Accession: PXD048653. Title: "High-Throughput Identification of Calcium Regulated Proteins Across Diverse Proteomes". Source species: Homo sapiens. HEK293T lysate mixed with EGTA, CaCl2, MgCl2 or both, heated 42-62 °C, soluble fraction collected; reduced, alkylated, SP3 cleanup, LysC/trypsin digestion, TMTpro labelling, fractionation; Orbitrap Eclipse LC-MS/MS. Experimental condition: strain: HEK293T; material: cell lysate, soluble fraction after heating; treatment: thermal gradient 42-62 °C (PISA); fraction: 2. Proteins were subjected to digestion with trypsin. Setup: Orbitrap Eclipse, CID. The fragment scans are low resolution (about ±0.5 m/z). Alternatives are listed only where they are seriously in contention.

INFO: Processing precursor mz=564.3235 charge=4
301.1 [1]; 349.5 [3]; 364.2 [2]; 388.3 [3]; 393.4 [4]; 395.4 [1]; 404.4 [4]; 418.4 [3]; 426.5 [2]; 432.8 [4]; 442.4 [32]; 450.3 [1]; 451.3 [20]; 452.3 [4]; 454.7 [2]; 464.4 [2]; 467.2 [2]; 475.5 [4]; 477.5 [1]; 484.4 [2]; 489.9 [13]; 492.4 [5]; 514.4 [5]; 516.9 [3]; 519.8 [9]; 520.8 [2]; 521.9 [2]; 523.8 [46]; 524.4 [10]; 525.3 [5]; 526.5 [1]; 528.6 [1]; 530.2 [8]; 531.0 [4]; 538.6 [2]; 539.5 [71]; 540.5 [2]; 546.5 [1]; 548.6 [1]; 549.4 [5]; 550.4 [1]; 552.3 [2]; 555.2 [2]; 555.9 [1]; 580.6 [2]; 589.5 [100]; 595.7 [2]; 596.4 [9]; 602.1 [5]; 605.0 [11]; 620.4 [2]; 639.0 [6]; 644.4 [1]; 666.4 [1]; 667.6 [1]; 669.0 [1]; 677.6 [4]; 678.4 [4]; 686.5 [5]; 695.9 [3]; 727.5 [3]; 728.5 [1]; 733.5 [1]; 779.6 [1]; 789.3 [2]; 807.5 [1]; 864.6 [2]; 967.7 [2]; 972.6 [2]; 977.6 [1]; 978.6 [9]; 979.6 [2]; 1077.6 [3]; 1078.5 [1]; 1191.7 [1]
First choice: (+304.21)-LMEEGNVMYK(+304.21)K(+304.21) (0.99)
Monoisotopic mass: 2253.2683 Da
Precursor error: -1.5 ppm
Explained intensity: 69%
Bond coverage: 8 of 10
Protein: Protein TANC1 (TANC1, Q9C0D5)
Position in protein: 1292-1302
Protein's organism: Homo sapiens
Neutral mass: 2253.265 Da
Assigned peaks:
| m/z | ion |
|---|---|
| 451.3 | y1 |
| 442.4 | y2++ |
| 523.8 | y3++ |
| 589.5 | y4++ |
| 639.0 | y5++ |
| 695.9 | y6++ |
| 418.4 | b1 |
| 549.4 | b2 |
| 432.8 | b5++ |
| 978.6 | b6 |
| 489.9 | b6++ |
| 1077.6 | b7 |
| 539.5 | b7++ |
| 605.0 | b8++ |
| 686.5 | b9++ |
| 452.3 | y1 iso1 |
| 550.4 | b2 iso1 |
| 979.6 | b6 iso1 |
| 1078.5 | b7 iso1 |